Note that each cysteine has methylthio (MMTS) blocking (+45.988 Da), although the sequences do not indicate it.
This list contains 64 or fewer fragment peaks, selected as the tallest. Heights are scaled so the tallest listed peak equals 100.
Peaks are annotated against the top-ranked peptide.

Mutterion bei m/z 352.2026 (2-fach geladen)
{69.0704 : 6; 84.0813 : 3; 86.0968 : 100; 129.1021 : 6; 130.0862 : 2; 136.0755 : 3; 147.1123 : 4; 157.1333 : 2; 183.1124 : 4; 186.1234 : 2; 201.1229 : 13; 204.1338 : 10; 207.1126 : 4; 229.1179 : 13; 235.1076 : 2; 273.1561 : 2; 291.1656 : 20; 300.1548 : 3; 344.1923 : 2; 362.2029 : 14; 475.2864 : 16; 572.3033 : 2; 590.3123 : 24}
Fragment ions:
y1 +K: 147.1123
y2 +G: 204.1338
y3 +S: 291.1656
y4 +A: 362.2029
y5 +L: 475.2864
y6 +D: 590.3123
b2 +ID: 229.1179
y1-H2O: 129.1021
y1-NH3: 130.0862
y2-H2O: 186.1234
y3-H2O: 273.1561
y4-H2O: 344.1923
y6-H2O: 572.3033
a2: 201.1229
int DLA: 300.1548
imm K-NH3: 84.0813
imm L/I: 86.0968
Best match: IDLASGK
Reliability: 0.99
Modifications: none | Elemental formula: C30H54N8O11 | Cleavages seen: 6 of 6 | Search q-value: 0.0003 | Taxon: Saccharomyces cerevisiae | Neutral mass: 702.391 Da | Order not fixed by the main ion series: none

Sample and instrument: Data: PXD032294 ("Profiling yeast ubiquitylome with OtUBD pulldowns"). The biological material was derived from Saccharomyces cerevisiae. The sample: material: whole cell lysate, affinity pulldown eluate; medium: YPD; time: mid-exponential phase. Peptides were produced with trypsin as the protease. The measurements were made on Q Exactive.